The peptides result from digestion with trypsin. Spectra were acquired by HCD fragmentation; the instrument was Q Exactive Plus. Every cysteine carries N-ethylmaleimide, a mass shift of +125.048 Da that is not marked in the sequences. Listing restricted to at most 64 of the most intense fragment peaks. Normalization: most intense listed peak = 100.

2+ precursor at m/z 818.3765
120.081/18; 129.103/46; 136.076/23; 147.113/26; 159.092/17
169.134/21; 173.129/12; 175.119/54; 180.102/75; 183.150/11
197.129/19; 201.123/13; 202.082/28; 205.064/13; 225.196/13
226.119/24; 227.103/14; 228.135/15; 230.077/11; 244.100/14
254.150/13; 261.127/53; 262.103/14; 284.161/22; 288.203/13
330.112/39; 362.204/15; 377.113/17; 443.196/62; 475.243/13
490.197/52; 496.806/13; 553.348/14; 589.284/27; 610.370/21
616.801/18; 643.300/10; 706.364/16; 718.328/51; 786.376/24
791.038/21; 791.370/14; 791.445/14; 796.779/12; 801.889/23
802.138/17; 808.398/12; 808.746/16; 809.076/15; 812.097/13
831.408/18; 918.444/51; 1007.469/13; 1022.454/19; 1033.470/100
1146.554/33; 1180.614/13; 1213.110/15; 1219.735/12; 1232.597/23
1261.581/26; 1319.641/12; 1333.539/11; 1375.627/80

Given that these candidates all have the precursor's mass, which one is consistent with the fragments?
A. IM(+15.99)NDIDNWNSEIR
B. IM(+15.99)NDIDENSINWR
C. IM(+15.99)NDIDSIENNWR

C: IM(+15.99)NDIDSIENNWR. Matched b and y ions: 9 for A, 9 for B and 12 for C.

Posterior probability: 0.99
Labelled peaks: y8 (1033.470); y11 (1375.627); y1 (175.119); b2 (261.127); b4 (490.197); y7 (918.444); y5 (718.328); y9 (1146.554); y4 (589.284); y10 (1261.581); parent-CH4SO^2+ (786.376); b2-CH4SO (197.129); y6 (831.408); int M(+15.99)ND (377.113); immonium W (159.092); y3 (475.243)